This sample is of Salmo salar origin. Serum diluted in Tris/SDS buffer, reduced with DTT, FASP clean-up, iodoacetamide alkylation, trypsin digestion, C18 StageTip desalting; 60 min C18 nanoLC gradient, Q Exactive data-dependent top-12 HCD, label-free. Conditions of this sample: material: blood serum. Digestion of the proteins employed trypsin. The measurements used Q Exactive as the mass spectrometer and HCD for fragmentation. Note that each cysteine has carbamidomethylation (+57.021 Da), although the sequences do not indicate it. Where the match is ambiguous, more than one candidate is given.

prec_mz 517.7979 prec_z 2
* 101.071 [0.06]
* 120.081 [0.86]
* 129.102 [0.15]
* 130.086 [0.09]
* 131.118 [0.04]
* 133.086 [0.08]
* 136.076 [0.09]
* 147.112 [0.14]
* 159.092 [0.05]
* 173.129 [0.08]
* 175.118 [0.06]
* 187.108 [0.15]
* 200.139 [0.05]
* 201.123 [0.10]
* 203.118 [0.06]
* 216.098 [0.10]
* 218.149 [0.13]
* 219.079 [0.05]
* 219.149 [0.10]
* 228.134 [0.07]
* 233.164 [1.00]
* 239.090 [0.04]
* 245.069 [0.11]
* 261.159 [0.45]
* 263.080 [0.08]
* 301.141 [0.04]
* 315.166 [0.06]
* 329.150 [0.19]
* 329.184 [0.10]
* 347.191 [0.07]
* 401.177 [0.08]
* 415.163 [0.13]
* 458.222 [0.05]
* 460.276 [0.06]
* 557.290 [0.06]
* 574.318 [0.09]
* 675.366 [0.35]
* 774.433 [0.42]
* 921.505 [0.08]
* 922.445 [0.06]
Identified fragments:
- y1, 147.112
- y2, 218.149
- y3, 347.191
- y4, 460.276
- y5, 574.318
- y6, 675.366
- y7, 774.433
- y8, 921.505
- b2, 261.159
- y1-H2O, 129.102
- y1-NH3, 130.086
- y2-H2O, 200.139
- y2-NH3, 201.123
- y3-H2O, 329.184
- y5-NH3, 557.290
- a2, 233.164
- internal-TN, 216.098
- internal-NL, 228.134
- internal-VTN, 315.166
- internal-TNLE, 458.222
- F immonium, 120.081
Hits:
* LFVTNLEAK	99%
Calculated mass: 1033.5808 Da; Precursor mass error: +0.4 ppm; Share of listed intensity explained: 74%; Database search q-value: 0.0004; Source protein: Complement C3 (LOC106569365, A0A1S3LZ12); Measured neutral mass: 1033.581 Da; Order taken from the database: none